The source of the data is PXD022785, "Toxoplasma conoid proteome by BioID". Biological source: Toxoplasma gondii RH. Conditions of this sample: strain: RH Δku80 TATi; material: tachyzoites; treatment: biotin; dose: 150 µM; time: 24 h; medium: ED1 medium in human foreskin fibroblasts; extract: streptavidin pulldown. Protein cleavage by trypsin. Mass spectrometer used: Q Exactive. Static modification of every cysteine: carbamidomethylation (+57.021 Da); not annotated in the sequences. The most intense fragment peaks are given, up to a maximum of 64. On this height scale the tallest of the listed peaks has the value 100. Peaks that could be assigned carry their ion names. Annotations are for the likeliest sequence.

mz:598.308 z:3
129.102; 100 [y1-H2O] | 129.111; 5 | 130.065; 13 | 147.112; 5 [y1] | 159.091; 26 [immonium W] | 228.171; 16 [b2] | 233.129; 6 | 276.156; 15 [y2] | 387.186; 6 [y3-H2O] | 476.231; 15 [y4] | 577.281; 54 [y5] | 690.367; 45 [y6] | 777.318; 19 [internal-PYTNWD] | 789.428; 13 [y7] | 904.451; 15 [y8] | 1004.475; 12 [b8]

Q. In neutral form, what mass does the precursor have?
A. 1791.902 Da, which is the difference m/z − 1.00728 multiplied by 3.

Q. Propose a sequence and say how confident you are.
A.
* VKPYTNWDVLTAEEK (high)

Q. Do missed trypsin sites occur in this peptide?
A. No missed sites.